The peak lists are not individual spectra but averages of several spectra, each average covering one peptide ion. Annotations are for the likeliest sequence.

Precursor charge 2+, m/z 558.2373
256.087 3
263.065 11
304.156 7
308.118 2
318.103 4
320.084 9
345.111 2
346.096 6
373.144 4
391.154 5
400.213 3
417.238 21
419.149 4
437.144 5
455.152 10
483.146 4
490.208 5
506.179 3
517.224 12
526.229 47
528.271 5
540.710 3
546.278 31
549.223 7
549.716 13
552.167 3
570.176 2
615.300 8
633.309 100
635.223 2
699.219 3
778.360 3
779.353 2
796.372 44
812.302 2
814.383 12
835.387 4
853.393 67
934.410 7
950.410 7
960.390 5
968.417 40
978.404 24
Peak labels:
256.087 → b3-CH4SO
263.065 → b2
304.156 → y2
308.118 → int GYS
320.084 → b3
400.213 → y3-NH3
417.238 → y3
419.149 → b4-CH4SO
455.152 → a4
483.146 → b4
506.179 → b5-CH4SO
526.229 → prec-CH4SO++
528.271 → y4-H2O
546.278 → y4
549.223 → prec-H2O++
549.716 → prec-NH3++
552.167 → b5-H2O
570.176 → b5
615.300 → y5-H2O
633.309 → y5
635.223 → b6-CH4SO
699.219 → b6
778.360 → y6-H2O
779.353 → y6-NH3
796.372 → y6
812.302 → b7
835.387 → y7-H2O
853.393 → y7
950.410 → y8-H2O
968.417 → y8
Proposed peptide: M[Oxidation]N[Deamidated]GYSEIER - very high
Modifications: oxidation on M1 and deamidation on N2
Chemical formula: C45H70N12O19S
Monoisotopic mass: 1114.4601 Da
Backbone bonds with an ion: 7 of 8
Source protein: ATP synthase subunit b, chloroplastic (atpF, P48186)
Position in protein: 97-105
Protein's organism: Zea mays
Stretches of unproven order: E8-R9

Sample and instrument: Sample from Zea mays. Spectra were acquired by CID fragmentation.